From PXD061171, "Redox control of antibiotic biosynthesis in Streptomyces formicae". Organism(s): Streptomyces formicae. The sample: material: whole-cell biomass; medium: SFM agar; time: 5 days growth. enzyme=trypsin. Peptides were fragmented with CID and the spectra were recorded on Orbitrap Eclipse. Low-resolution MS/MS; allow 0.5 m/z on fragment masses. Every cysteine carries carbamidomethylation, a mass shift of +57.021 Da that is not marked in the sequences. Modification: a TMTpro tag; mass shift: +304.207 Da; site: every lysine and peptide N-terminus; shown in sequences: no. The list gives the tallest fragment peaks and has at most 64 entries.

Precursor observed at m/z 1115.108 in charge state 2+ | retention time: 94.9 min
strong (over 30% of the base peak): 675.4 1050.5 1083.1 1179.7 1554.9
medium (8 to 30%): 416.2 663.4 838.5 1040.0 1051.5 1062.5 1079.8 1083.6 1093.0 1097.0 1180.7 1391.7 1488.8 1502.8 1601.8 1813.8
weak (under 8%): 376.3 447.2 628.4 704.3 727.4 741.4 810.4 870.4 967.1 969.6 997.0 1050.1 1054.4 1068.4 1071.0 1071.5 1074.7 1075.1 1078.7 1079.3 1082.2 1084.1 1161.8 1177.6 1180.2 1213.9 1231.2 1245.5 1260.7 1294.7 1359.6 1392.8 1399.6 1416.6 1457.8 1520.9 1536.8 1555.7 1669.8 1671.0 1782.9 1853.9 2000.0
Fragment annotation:
* 1179.7 = y11
* 1050.5 = b7
* 1554.9 = y14
* 675.4 = b4
* 1391.7 = y13
* 838.5 = b5
* 1813.8 = b14
* 416.2 = y4
* 1601.8 = b12
* 1488.8 = b11
* 1051.5 = b7 isotope
* 628.4 = y6
* 741.4 = y7
* 1392.8 = y13 isotope
* 1555.7 = y14 isotope
* 1669.8 = y15
* 810.4 = a5
* 1260.7 = b9
* 447.2 = b2
* 1359.6 = b10
* 870.4 = y8
* 969.6 = y9
* 376.3 = b1
* 1161.8 = y11-18
* 1294.7 = y12
* 1782.9 = y16
* 1536.8 = y14-18
Peptide call: AAIDYPDPLVELPDGLAR (near certain, 99%)
Formula: C95[13C]7H162N22[15N]2O31
Calculated mass: 2228.2013 Da
Explained intensity: 55%
Backbone bonds with an ion: 12 of 17
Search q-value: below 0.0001
Protein: Deoxyribodipyrimidine photolyase (KY5_4394c, A0A291QCQ9)
Position in protein: 429-446
Protein's organism: Streptomyces formicae
Order not fixed by the main ion series: P8-L9, P13-D14, G15-R18